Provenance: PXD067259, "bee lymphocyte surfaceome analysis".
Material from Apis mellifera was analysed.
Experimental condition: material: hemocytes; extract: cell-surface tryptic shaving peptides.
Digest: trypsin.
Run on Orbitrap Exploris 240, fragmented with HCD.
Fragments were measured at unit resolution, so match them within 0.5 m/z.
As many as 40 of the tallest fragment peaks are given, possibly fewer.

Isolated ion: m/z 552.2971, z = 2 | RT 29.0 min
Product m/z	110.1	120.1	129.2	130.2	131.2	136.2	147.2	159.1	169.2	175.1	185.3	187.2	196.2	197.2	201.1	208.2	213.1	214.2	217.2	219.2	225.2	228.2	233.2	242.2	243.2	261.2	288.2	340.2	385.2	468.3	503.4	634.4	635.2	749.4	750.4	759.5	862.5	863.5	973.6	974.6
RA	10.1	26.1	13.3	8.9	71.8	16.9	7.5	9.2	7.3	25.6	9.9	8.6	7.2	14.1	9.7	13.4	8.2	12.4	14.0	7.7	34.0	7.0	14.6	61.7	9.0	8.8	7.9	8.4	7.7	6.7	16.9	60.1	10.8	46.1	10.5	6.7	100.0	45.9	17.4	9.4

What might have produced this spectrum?
LQLDMTNIR
ID confidence: high

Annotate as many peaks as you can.
y1+ at 175.1, a2+ at 214.2, b2-NH3+ at 225.2, b2+ at 242.2, y2+ at 288.2, y3-NH3+ at 385.2, y4+ at 503.4, y5+ at 634.4, y5+ 13C at 635.2, y6+ at 749.4, y6+ 13C at 750.4, y7+ at 862.5, y7+ 13C at 863.5, y8-NH3+ at 973.6, y8-NH3+ 13C at 974.6